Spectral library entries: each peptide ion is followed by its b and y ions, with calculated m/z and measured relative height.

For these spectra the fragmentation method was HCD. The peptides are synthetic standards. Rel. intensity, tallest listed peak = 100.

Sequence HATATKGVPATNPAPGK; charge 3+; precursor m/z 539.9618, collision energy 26
peak 147.113 / 4 y1
peak 204.134 / 4 y2
peak 209.103 / 25 b2
peak 301.187 / 57 y3
peak 305.669 / 3 b6²⁺
peak 310.151 / 3 b3
peak 334.180 / 8 b7²⁺
peak 381.188 / 3 b4
peak 383.714 / 54 b8²⁺
peak 426.732 / 100 y9²⁺
peak 432.240 / 4 b9²⁺
peak 467.759 / 6 b10²⁺
peak 469.277 / 12 y5
peak 476.267 / 2 y10²⁺
peak 482.236 / 7 b5
peak 518.283 / 3 b11²⁺
peak 568.825 / 2 y12²⁺
peak 575.304 / 14 b12²⁺
peak 583.320 / 4 y6
peak 610.331 / 7 b6
peak 623.831 / 5 b13²⁺
peak 654.867 / 2 y14²⁺
peak 659.349 / 29 b14²⁺
peak 667.352 / 5 b7
peak 684.367 / 8 y7
peak 705.391 / 23 y15²⁺
peak 736.386 / 1 b16²⁺
peak 740.910 / 13 y16²⁺
peak 755.405 / 5 y8
peak 766.421 / 30 b8
peak 852.457 / 62 y9
peak 934.510 / 1 b10
peak 1008.547 / 4 y11

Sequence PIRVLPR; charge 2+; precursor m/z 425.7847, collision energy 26
peak 175.119 / 57 y1
peak 211.144 / 24 b2
peak 272.172 / 28 y2
peak 290.202 / 9 b5²⁺
peak 320.716 / 32 y5²⁺
peak 338.729 / 13 b6²⁺
peak 367.245 / 34 b3
peak 377.258 / 14 y6²⁺
peak 385.256 / 20 y3
peak 466.314 / 13 b4
peak 484.324 / 72 y4
peak 579.398 / 100 b5
peak 640.425 / 6 y5
peak 676.450 / 26 b6

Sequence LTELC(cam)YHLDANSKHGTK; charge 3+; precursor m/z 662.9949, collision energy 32
peak 147.113 / 33 y1
peak 215.139 / 39 b2
peak 305.182 / 28 y3
peak 442.241 / 11 y4
peak 604.313 / 28 y11²⁺
peak 765.860 / 44 y13²⁺
peak 822.402 / 56 y14²⁺
peak 842.448 / 33 y8
peak 886.923 / 100 y15²⁺
peak 937.447 / 89 y16²⁺
peak 957.475 / 11 y9
peak 1070.559 / 22 y10

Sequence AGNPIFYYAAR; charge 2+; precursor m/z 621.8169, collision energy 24
peak 129.066 / 3 b2
peak 175.119 / 2 y1
peak 243.109 / 21 b3
peak 246.156 / 3 y2
peak 317.193 / 5 y3
peak 340.162 / 7 b4
peak 453.246 / 7 b5
peak 480.257 / 14 y4
peak 500.766 / 100 y8²⁺
peak 557.788 / 16 y9²⁺
peak 600.314 / 5 b6
peak 643.320 / 29 y5
peak 763.377 / 2 b7
peak 790.388 / 62 y6
peak 903.472 / 13 y7
peak 1000.525 / 48 y8

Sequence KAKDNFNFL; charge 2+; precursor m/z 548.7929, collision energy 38
peak 132.102 / 49 y1
peak 200.139 / 31 b2
peak 279.170 / 100 y2
peak 328.234 / 21 b3
peak 352.690 / 6 b6²⁺
peak 409.711 / 12 b7²⁺
peak 443.261 / 13 b4
peak 483.246 / 6 b8²⁺
peak 540.282 / 34 y4
peak 654.325 / 19 y5
peak 704.373 / 46 b6
peak 818.416 / 76 b7
peak 965.484 / 10 b8
peak 968.484 / 4 y8